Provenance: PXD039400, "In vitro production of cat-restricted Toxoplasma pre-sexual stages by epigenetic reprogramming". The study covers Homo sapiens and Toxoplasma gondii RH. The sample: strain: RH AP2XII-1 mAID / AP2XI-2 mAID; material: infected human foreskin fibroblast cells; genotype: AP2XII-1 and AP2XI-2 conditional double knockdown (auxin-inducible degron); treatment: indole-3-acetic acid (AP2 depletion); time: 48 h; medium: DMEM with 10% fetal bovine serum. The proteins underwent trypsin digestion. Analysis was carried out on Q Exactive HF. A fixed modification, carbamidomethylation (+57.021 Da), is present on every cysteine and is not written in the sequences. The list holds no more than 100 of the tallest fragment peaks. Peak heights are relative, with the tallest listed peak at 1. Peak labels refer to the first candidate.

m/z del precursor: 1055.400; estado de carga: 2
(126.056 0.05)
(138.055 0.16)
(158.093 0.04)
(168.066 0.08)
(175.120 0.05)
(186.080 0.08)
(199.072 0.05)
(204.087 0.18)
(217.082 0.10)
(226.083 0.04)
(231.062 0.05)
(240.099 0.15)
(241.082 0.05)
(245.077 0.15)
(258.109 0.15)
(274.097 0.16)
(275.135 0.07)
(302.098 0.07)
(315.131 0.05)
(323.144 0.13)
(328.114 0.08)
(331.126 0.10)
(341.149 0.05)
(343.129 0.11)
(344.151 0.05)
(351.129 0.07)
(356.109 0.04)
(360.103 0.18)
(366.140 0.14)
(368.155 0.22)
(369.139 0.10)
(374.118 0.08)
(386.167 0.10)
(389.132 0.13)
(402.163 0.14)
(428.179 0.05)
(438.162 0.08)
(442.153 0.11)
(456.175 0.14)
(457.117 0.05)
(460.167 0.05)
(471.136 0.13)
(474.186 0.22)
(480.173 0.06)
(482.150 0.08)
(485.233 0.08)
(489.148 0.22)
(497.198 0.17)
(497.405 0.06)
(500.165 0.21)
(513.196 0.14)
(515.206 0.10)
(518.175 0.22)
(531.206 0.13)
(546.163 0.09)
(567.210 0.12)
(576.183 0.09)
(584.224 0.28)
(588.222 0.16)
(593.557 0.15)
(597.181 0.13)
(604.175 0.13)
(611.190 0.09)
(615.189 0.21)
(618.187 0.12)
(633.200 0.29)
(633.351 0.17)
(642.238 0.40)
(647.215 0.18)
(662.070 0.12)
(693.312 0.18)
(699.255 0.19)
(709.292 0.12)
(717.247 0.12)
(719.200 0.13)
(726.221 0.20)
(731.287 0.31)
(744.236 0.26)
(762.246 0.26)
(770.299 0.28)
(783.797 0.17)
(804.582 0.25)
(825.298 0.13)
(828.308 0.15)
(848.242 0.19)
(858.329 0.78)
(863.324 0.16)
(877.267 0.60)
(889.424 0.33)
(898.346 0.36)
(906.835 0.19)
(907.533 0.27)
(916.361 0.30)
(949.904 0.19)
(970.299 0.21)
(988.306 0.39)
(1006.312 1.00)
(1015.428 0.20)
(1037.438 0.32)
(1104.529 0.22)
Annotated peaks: 275.135 = y3 +NAA, 389.132 = b4, 518.175 = b5 +E, 633.200 = b6 +D, 762.246 = b7 +E, 877.267 = b8 +D, 1006.312 = b9 +E, 258.109 = y3-NH3, 386.167 = y4-H2O, 474.186 = y5-NH3, 731.287 = y7-NH3, 500.165 = b5-H2O, 615.189 = b6-H2O, 744.236 = b7-H2O, 988.306 = b9-H2O, 302.098 = internal-ADD, 315.131 = internal-ENA, 331.126 = internal-SEN, 356.109 = internal-EDE-H2O, 360.103 = internal-DDE, 374.118 = internal-EDE, 402.163 = internal-SENA, 460.167 = internal-ESEN, 485.233 = internal-VEQQ, 489.148 = internal-DEDE
Peptide call: SADDEDEDEVEQQESENAA, high
PTMs: none; Formula: C80H120N22O45; Intensity explained: 32%; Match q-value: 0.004